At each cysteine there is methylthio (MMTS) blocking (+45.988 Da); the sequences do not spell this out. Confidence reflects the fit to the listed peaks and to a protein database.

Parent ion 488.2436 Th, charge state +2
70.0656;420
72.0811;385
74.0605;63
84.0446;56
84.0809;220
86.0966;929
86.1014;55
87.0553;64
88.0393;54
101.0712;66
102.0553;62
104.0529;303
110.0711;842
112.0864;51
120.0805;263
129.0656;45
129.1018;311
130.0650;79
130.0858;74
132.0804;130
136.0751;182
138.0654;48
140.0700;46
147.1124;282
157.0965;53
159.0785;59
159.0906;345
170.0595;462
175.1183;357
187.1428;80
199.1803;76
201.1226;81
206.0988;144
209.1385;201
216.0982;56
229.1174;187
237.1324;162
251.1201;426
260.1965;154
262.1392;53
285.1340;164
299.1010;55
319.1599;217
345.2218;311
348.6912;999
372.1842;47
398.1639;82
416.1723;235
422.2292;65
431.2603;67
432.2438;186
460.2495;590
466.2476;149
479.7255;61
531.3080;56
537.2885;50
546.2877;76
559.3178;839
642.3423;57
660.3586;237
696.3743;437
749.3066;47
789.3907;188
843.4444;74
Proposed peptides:
  WEEVIGDK (high, 99%)
PTMs: none | Chemical formula: C44H66N10O15 | Precursor error: +1.8 ppm | Order not shown by the fragments: none
What each peak is: 147.1124 (y1) | 262.1392 (y2) | 319.1599 (y3) | 432.2438 (y4) | 531.3080 (y5) | 660.3586 (y6) | 789.3907 (y7) | 129.1018 (y1-H2O) | 130.0858 (y1-NH3) | 642.3423 (y6-H2O) | 479.7255 (parent-NH3^2) | 72.0811 (Imm-V) | 84.0446 (Imm-E-H2O) | 84.0809 (Imm-K-NH3) | 86.0966 (Imm-L/I) | 88.0393 (Imm-D) | 102.0553 (Imm-E) | 159.0906 (Imm-W)

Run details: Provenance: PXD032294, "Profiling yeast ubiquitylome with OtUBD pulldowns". The sample was sourced from Saccharomyces cerevisiae. Sample details: material: whole cell lysate, affinity pulldown eluate; medium: YPD; time: mid-exponential phase. Proteolysis: trypsin. Run on Q Exactive.